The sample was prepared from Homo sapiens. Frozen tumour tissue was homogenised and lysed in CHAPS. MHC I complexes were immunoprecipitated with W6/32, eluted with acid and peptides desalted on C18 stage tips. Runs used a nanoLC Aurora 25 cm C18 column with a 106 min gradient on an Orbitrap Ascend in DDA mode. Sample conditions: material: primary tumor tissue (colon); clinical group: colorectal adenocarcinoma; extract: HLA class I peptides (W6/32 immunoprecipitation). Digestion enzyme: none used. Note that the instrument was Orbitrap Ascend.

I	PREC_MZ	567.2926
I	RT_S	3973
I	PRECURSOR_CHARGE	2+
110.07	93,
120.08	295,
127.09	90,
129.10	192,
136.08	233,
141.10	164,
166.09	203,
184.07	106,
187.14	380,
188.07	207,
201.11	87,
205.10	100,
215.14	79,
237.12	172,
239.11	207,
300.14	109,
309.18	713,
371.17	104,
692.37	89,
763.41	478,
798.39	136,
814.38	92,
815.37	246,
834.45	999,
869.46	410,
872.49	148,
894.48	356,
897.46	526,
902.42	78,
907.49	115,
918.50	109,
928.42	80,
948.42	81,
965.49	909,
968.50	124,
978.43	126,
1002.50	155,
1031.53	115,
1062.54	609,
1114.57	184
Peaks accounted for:
166.09 → y(1)
237.12 → y(2)
692.37 → y(6)
763.41 → y(7)
834.45 → y(8)
965.49 → y(9)
1062.54 → y(10)
300.14 → b(3)
371.17 → b(4)
798.39 → b(8)
897.46 → b(9)
968.50 → b(10)
141.10 → a(2)
869.46 → a(9)
120.08 → F immonium
Sequences that fit:
1. APMAAERAVAF, high, 99%
PTMs: none; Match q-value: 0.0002; Protein: Nuclear receptor subfamily 2 group F member 6 (NR2F6, P10588); Location: 268-278; Neutral mass: 1132.571 Da; Order taken from the database: E6-A8